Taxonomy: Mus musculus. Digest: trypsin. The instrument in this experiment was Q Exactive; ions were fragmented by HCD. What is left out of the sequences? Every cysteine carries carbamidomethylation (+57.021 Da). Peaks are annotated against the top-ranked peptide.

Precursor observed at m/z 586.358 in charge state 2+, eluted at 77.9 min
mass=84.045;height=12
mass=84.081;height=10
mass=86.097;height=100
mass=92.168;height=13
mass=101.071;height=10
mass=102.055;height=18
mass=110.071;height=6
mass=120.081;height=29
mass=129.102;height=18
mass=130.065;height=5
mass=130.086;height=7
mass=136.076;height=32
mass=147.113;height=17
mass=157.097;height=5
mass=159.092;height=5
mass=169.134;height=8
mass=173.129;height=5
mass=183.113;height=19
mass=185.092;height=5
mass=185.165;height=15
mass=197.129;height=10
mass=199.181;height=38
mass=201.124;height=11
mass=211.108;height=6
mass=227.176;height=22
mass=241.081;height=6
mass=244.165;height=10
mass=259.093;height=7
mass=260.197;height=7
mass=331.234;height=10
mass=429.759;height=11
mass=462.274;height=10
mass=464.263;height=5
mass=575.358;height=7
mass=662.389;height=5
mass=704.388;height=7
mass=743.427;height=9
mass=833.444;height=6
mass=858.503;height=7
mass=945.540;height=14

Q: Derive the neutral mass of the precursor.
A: 1170.701 Da, from (m/z − 1.00728) × 2.

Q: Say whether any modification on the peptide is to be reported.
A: No, none.

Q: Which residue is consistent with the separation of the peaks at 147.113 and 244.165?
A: The distance between the peaks is 97.052, which fits the residue mass of proline (P), 97.053.

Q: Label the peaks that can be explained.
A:
y1 147.11
y2 244.17
y6 662.39
y8 858.50
y8 2+ 429.76
y9 945.54
b2 227.18
y1-H2O 129.10
y1-NH3 130.09
a2 199.18
internal SP-CO 157.10
internal PV-CO 169.13
internal LS-CO 173.13
internal LS-H2O 183.11
internal SP 185.09
internal PV 197.13
internal LS 201.12
imm(K-NH3) 84.08
imm(L/I) 86.10
imm(F) 120.08

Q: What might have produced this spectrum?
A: LLSPVFSIAPK
Confidence in the match: confident, 99%

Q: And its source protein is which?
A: MAM domain-containing glycosylphosphatidylinositol anchor protein 2 (Mdga2, P60755), residues 808 to 818.

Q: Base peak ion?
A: m/z: 86.097 | Ion: imm(L/I) | Description: the immonium ion of leucine or isoleucine

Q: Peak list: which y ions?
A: y1, y2, y6, y8 and y9.

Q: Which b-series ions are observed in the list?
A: b2.